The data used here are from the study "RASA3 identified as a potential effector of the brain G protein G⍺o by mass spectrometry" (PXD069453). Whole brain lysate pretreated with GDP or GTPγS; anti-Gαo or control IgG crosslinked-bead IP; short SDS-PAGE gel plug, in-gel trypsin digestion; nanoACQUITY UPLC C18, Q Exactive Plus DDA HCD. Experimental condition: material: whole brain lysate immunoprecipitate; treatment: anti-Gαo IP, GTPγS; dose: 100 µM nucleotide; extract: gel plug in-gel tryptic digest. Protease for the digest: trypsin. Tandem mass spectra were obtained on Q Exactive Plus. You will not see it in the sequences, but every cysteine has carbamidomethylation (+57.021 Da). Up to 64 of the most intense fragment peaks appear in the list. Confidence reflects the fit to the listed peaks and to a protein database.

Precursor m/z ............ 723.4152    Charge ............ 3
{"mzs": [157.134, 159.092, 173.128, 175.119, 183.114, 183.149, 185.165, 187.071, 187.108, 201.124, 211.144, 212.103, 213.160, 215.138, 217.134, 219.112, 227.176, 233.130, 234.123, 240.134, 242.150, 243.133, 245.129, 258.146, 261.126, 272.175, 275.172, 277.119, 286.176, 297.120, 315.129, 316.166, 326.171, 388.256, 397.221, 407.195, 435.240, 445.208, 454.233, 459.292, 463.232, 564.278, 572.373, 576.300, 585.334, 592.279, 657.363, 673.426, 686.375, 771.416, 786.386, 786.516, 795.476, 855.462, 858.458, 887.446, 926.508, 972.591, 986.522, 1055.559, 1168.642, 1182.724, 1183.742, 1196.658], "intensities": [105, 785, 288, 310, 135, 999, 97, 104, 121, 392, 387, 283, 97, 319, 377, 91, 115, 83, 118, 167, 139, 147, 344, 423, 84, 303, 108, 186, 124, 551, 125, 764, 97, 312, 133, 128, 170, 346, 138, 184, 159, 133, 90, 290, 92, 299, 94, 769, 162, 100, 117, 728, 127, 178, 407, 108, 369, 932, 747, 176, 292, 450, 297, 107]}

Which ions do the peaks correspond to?
y2 = 275.172, y3 = 388.256, y4 = 459.292, y5 = 572.373, y6 = 673.426, y7 = 786.516, y8 = 972.591, y10 = 1182.724, b2 = 201.124, b6 = 686.375, b8 = 858.458, b9 = 986.522, b11 = 1196.658, y2-NH3 = 258.146, b2-H2O = 183.114, a2 = 173.128, internal PL-CO = 183.149, internal PL = 211.144, internal IT = 215.138, internal LQ = 242.150, internal TLA = 286.176, imm(W) = 159.092

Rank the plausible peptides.
VTEKVETAQPLWITLALQK [0.99]

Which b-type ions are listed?
b2, b6, b8, b9 and b11.